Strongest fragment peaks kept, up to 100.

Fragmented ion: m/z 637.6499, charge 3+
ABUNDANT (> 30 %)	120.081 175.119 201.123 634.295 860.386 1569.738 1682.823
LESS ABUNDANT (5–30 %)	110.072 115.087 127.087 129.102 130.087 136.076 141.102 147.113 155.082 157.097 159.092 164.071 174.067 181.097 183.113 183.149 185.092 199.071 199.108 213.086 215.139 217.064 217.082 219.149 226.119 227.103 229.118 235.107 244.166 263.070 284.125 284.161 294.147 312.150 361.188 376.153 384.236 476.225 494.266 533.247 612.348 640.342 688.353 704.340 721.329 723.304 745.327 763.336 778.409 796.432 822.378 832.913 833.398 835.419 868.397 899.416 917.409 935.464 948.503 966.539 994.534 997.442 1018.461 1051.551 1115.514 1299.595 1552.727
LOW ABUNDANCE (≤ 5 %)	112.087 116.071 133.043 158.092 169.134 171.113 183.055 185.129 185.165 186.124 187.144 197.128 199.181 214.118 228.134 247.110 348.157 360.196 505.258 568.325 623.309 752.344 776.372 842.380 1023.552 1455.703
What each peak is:
175.12,y1
476.23,y3
533.25,y4
634.30,y5
763.34,y6
860.39,y7
917.41,y8
1018.46,y9
1115.51,y10
1299.60,y12
1455.70,y13
1569.74,y14
1682.82,y15
229.12,b2
612.35,b5
796.43,b7
994.53,b9
1051.55,b10
158.09,y1-NH3
745.33,y6-H2O
842.38,y7-H2O
1552.73,y14-NH3
776.37,y14-H2O++
832.91,y15-H2O++
833.40,y15-NH3++
201.12,a2
966.54,a9
1023.55,a10
127.09,internal GP-CO
155.08,internal GP
157.10,internal PS-CO
171.11,internal PT-CO
181.10,internal PT-H2O
185.09,internal PS
199.11,internal PT
227.10,internal PE
228.13,internal LN
284.13,internal GPE
384.24,internal LNR
112.09,immonium R-NH3
159.09,immonium W
Likeliest peptide: DLLNRPSPTGPETGWDR
Estimated probability: 0.99
Lower-ranked matches: -
Modified residues: none | Elemental formula: C82H127N25O28 | Precursor mass error: -0.2 ppm | Share of listed intensity explained: 55% | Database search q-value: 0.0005 | Residues the ladder does not order: D1-L2, P6-S7, W15-D16

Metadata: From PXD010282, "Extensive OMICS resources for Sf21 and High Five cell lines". Species in the dataset: Spodoptera frugiperda and Trichoplusia ni. Experimental condition: strain: Sf21; material: cells; extract: tryptic peptides, high pH reversed-phase prefractionated; method: MaxQuant Andromeda peak list, HCD FTMS. The enzyme used for digestion was trypsin. Note that fragments of known charge are reported as if singly charged.